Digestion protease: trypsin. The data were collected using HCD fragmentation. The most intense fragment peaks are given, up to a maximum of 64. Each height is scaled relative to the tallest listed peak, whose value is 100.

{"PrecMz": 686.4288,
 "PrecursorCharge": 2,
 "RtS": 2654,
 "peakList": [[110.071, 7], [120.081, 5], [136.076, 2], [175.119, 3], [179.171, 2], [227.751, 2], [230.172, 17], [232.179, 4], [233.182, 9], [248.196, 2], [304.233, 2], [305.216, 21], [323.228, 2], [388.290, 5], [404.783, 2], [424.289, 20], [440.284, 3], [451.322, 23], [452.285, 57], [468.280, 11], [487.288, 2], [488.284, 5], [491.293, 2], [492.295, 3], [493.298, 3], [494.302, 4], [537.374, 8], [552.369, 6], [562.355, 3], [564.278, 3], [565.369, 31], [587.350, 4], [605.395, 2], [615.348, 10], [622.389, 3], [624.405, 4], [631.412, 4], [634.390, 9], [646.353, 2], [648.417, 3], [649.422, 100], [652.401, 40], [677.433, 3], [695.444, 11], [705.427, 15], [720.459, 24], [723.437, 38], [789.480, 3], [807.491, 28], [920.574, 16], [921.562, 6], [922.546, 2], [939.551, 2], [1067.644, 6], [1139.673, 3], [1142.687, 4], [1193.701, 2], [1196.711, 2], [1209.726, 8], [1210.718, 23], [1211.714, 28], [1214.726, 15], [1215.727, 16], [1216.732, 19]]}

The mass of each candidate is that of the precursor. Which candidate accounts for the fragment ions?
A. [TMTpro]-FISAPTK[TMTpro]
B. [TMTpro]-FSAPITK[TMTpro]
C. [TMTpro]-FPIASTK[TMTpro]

Final answer: A, [TMTpro]-FISAPTK[TMTpro].

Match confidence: 99%
Peak labels: 120.08 imm(F), 305.22 whole tag, 424.29 a1, 451.32 y1, 452.29 b1, 537.37 a2, 552.37 y2, 565.37 b2, 624.41 a3, 631.41 y3-H2O, 634.39 b3-H2O, 649.42 y3, 652.40 b3, 695.44 a4, 705.43 b4-H2O, 720.46 y4, 723.44 b4, 789.48 y5-H2O, 807.49 y5, 920.57 y6